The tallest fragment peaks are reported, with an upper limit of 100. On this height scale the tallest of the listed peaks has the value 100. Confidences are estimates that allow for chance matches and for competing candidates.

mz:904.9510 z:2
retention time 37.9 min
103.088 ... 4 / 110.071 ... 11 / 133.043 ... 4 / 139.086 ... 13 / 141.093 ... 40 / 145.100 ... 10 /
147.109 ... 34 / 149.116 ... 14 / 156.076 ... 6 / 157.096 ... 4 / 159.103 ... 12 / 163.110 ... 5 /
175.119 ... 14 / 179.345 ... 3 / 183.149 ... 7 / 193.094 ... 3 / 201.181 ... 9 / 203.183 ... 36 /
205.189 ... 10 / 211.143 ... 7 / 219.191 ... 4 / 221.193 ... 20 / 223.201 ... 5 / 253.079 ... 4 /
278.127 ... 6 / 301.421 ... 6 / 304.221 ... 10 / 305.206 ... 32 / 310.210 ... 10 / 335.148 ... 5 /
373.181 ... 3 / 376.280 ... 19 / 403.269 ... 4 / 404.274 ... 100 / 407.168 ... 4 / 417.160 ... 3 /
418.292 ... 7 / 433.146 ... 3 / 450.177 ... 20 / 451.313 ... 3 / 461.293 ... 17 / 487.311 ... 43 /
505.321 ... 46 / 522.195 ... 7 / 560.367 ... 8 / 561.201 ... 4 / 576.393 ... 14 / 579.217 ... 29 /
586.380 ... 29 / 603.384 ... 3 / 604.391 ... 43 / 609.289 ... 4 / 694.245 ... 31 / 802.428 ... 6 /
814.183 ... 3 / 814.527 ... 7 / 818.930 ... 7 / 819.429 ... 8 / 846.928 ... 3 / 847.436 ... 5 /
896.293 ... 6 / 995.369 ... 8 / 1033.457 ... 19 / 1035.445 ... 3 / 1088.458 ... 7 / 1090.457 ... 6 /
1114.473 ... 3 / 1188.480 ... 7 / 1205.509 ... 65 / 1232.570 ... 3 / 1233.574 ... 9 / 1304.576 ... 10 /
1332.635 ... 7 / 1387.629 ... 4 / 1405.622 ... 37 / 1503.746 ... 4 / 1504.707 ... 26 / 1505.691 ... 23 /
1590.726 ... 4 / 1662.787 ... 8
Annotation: 450.177 (y3 +C(+57.02)RD), 579.217 (y4 +E), 694.245 (y5 +D), 896.293 (y7 +SD), 995.369 (y8 +V), 1205.509 (y10 +PI), 1304.576 (y11 +V), 1405.622 (y12 +T), 404.274 (b1 +(+304.21)-V), 505.321 (b2 +T), 604.391 (b3 +V), 814.527 (b5 +PI), 433.146 (y3-NH3), 561.201 (y4-H2O), 1090.457 (y9-H2O), 1188.480 (y10-NH3), 1387.629 (y12-H2O), 487.311 (b2-H2O), 586.380 (b3-H2O), 376.280 (a1), 576.393 (a3), 183.149 (internal PI-CO), 211.143 (internal PI), 310.210 (internal VPI), 417.160 (internal VSDD), 133.043 (C(cam) immonium)
Suggested sequence: (+304.21)-VTVPIVSDDEC(+57.02)RD - 99%
Mods: an iTRAQ 8-plex tag on the N-terminus and carbamidomethylation on C11 | Molecular formula: C68[13C]7H125N20[15N]O28S | Error: -3.0 ppm | Backbone bonds with an ion: 8 of 12 | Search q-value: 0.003 | Neutral mass: 1807.887 Da | Termini: one end was not made by the enzyme | Order taken from the database: P4-I5, S7-D8, C11-D13

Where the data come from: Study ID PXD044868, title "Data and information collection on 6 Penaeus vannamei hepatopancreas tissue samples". Taxonomy: Penaeus vannamei. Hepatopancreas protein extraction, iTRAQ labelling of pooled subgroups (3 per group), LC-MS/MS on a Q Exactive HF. Proteins were cut into peptides with trypsin. Note that the instrument was Q Exactive HF.